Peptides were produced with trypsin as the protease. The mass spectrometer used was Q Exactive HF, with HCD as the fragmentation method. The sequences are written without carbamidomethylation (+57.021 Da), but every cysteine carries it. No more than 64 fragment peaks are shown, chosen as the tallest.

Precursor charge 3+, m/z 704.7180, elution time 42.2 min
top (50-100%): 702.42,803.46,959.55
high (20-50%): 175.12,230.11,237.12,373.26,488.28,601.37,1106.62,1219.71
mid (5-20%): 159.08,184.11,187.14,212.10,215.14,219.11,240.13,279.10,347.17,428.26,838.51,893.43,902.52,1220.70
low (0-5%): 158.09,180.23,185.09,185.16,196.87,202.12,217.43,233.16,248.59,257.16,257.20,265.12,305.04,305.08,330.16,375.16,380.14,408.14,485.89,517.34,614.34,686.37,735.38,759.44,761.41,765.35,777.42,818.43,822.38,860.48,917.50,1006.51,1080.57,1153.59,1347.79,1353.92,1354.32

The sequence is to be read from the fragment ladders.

A precursor at m/z 704.7180 with charge 3+ means a neutral mass of 2111.132 Da.

y ladder as read from the C-terminus, with water plus a proton (19.018) as the base:
y1 175.12: +156.10 = R
y3 373.26: +198.14 = a mass that would fit V + V
y4 488.28: +115.02 = D
y5 601.37: +113.09 = L/I
y6 702.42: +101.05 = T
y7 803.46: +101.04 = T
y8 902.52: +99.06 = V
y9 959.55: +57.03 = G
y10 1106.62: +147.07 = F
y11 1219.71: +113.09 = L/I
y12 1347.79: +128.08 = K
From the final y ion to the whole peptide (MH+): 764.35 = a gap of unknown composition

b series | from N-terminus | start H+ (1.007):
b(n) 230.11: +229.10 = a gap, perhaps Q + T
b(n) 765.35: +535.24 = a gap of unknown composition
b(n) 893.43: +128.08 = K
b(n) 1006.51: +113.08 = L/I
b(n) 1153.59: +147.08 = F

These singly charged ions give only part of the sequence: {229.10}{535.24}KLFGVTTLD{198.14}R. L = Leu or Ile.

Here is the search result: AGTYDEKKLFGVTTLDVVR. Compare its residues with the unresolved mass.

AGT weighs 229.106, for the gap of 229.10.
YDEK weighs 535.228, for the gap of 535.24.
VV weighs 198.137, for the gap of 198.14.
The peptide's calculated mass is 2111.126 Da.

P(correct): 99%
Fragment matches:
158.09 y1-NH3
159.08 int GT
175.12 y1
187.14 int TL-CO
202.12 a3
212.10 b3-H2O
215.14 int TL
230.11 b3
237.12 int TY-CO
257.16 y2-NH3
257.20 int KK
265.12 int TY
279.10 int YD
373.26 y3
375.16 b4-H2O
380.14 int TYD
408.14 int YDE
488.28 y4
601.37 y5
702.42 y6
765.35 b7
803.46 y7
860.48 y15²⁺
893.43 b8
902.52 y8
959.55 y9
1006.51 b9
1106.62 y10
1153.59 b10
1219.71 y11
1347.79 y12